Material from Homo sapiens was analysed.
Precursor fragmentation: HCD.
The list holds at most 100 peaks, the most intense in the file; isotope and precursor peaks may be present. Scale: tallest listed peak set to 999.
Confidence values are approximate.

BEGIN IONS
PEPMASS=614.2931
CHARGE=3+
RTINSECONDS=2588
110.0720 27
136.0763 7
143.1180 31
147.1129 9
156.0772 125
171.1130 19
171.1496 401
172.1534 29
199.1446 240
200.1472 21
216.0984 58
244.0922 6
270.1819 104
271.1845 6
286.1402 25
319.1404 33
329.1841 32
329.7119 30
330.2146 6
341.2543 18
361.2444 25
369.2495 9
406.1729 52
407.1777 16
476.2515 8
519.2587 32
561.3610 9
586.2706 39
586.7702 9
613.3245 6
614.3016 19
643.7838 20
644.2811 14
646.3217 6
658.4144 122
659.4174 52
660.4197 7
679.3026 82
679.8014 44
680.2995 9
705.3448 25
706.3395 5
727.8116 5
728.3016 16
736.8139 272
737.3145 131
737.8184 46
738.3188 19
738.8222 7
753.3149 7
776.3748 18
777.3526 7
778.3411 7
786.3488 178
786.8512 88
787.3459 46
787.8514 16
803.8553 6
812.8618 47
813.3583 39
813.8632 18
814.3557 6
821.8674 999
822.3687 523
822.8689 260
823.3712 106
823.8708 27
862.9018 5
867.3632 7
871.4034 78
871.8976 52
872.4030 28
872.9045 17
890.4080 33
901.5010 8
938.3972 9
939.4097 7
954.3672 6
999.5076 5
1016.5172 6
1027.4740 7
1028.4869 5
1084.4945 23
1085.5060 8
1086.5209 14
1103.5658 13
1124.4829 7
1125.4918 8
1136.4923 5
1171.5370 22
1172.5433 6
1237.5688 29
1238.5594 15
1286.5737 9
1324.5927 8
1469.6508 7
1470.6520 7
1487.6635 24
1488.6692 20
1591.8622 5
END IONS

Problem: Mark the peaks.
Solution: 110.0720 imm. H | 136.0763 imm. Y | 143.1180 VA-CO internal | 156.0772 y1+ | 171.1130 VA internal | 171.1496 a2+ | 172.1534 a2+ M+1 | 199.1446 b2+ | 200.1472 b2+ M+1 | 270.1819 b3+ | 271.1845 b3+ M+1 | 286.1402 AVD internal | 319.1404 y2+ | 341.2543 a4+ | 369.2495 b4+ | 406.1729 y3+ | 407.1777 y3+ M+1 | 519.2587 y4+ | 586.2706 y10++ | 586.7702 y10++ M+1 | 643.7838 y11++ | 644.2811 y11++ M+1 | 679.3026 y12++ | 679.8014 y12++ M+1 | 680.2995 y12++ M+2 | 705.3448 y5+ | 727.8116 y13-H2O++ | 728.3016 y13-NH3++ | 736.8139 y13++ | 737.3145 y13++ M+1 | 737.8184 y13++ M+2 | 738.3188 y13++ M+3 | 776.3748 y6+ | 786.3488 y14++ | 786.8512 y14++ M+1 | 787.3459 y14++ M+2 | 787.8514 y14++ M+3 | 812.8618 y15-H2O++ | 813.3583 y15-H2O++ M+1 | 813.8632 y15-H2O++ M+2 | 821.8674 y15++ | 822.3687 y15++ M+1 | 822.8689 y15++ M+2 | 823.3712 y15++ M+3 | 871.4034 y16++ | 871.8976 y16++ M+1 | 872.4030 y16++ M+2 | 872.9045 y16++ M+3 | 1027.4740 y8+ | 1084.4945 y9+ | 1085.5060 y9+ M+1 | 1171.5370 y10+ | 1172.5433 y10+ M+1

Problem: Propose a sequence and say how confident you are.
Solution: VVAVDADSGHNAWLSYH [secure]

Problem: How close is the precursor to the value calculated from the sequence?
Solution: Calculation gives m/z 614.2919, hence an error of +1.9 ppm.

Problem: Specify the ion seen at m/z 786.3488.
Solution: It is y14++ at m/z 786.3488: the last 14 residues (VDADSGHNAWLSYH), charge 2+.